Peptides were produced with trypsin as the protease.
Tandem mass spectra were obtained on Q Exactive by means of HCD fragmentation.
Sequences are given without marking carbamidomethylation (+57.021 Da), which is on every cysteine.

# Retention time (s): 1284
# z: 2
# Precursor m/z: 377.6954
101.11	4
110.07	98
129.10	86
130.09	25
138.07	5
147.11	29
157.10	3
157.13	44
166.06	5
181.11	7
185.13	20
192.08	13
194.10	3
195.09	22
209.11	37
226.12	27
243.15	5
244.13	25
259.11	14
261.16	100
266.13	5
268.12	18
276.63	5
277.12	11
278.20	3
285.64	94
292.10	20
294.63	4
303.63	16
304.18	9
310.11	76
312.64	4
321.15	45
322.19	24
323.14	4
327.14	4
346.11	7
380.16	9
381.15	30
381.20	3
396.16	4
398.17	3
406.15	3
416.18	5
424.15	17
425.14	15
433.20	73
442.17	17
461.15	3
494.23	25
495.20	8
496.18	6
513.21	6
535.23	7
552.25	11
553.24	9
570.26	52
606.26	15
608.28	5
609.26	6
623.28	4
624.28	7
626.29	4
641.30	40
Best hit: IAHGDNK
Probability correct: 0.95
Mods: none
Theoretical neutral mass: 753.3770 Da
Error: -0.9 ppm
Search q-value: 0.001
Measured neutral mass: 753.376 Da
Ions assigned:
| m/z | ion |
|---|---|
| 147.11 | y(1) |
| 261.16 | y(2) |
| 433.20 | y(4) |
| 570.26 | y(5) |
| 285.64 | y(5)^2 |
| 641.30 | y(6) |
| 321.15 | y(6)^2 |
| 185.13 | b(2) |
| 322.19 | b(3) |
| 494.23 | b(5) |
| 608.28 | b(6) |
| 129.10 | y(1)-H2O |
| 130.09 | y(1)-NH3 |
| 243.15 | y(2)-H2O |
| 244.13 | y(2)-NH3 |
| 416.18 | y(4)-NH3 |
| 552.25 | y(5)-H2O |
| 276.63 | y(5)-H2O^2 |
| 277.12 | y(5)-NH3^2 |
| 624.28 | y(6)-NH3 |
| 312.64 | y(6)-NH3^2 |
| 304.18 | b(3)-H2O |
| 157.13 | a(2) |
| 195.09 | HG internal |
| 266.13 | AHG internal |
| 310.11 | HGD internal |
| 381.15 | AHGD internal |
| 424.15 | HGDN internal |
| 101.11 | imm. K |
| 110.07 | imm. H |